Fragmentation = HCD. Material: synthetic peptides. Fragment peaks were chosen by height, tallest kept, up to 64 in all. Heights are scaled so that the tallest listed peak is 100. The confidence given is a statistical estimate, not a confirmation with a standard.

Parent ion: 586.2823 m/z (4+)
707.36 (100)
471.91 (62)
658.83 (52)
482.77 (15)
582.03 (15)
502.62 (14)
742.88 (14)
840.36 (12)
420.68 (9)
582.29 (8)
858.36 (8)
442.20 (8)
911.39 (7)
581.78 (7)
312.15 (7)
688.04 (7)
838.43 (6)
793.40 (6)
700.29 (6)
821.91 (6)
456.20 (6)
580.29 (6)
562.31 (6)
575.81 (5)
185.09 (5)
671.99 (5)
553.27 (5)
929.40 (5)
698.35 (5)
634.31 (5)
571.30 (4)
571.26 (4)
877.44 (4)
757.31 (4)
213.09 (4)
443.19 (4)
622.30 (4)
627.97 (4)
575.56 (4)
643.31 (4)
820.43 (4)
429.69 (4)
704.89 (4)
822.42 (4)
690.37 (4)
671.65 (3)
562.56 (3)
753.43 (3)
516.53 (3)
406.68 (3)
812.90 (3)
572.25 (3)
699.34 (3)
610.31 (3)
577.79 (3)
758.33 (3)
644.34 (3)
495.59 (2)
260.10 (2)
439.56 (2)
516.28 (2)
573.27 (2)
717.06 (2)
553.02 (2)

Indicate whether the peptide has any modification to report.
No, none to report.

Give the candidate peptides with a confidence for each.
DPVMQEGTAPPEFSRSHSLEK (confident)

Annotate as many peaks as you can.
m/z 185.09: a2
m/z 213.09: b2
m/z 260.10: int. MQ
m/z 312.15: b3
m/z 439.56: y11+++
m/z 443.19: b4
m/z 471.91: y12+++
m/z 495.59: y13+++
m/z 571.26: b5
m/z 581.78: prec-H2O++++
m/z 582.03: prec-NH3++++
m/z 610.31: y10++
m/z 658.83: y11++
m/z 698.35: y12-H2O++
m/z 700.29: b6
m/z 707.36: y12++
m/z 742.88: y13++
m/z 757.31: b7
m/z 793.40: y14++
m/z 812.90: y15-H2O++
m/z 821.91: y15++
m/z 840.36: b8-H2O
m/z 858.36: b8
m/z 877.44: y16-H2O++
m/z 911.39: b9-H2O
m/z 929.40: b9